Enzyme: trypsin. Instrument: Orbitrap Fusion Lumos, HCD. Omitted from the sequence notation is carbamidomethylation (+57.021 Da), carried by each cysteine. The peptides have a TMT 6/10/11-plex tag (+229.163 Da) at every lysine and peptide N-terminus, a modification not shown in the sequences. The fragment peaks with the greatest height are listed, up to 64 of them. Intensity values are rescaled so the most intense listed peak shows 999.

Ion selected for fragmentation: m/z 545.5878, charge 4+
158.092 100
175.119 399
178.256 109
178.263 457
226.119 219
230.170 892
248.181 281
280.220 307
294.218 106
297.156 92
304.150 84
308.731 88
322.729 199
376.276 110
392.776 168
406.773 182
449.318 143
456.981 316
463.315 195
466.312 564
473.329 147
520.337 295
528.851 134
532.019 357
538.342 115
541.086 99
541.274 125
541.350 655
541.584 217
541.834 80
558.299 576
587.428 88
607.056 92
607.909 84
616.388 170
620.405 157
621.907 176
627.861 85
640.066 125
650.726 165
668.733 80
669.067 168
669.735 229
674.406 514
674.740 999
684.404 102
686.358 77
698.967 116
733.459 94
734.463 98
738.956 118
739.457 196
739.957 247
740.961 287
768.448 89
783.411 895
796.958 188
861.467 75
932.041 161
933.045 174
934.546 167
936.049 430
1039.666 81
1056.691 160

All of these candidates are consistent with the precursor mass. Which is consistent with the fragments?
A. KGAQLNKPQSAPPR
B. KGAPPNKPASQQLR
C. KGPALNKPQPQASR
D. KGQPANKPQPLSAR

Choose C, KGPALNKPQPQASR. Tally of matched b and y ions: 7 for A, 9 for B, 20 for C and 8 for D.

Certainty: near certain, 99%
Fragment ions:
158.09  y1-NH3
175.12  y1
226.12  internal GPA
230.17  cleaved tag
294.22  b1^2
297.16  internal PQA
322.73  b2^2
406.77  b4^2
463.32  b5^2
466.31  b7^3
520.34  b6^2
541.09  prec-H2O^4
541.27  y5-NH3
541.35  b9^3
558.30  y5
587.43  b1
616.39  b11^3
627.86  y9^2
640.07  b12^3
684.40  y10^2
686.36  y6
698.97  b7^2
768.45  y12^2
783.41  y7
796.96  y13^2
1039.67  b6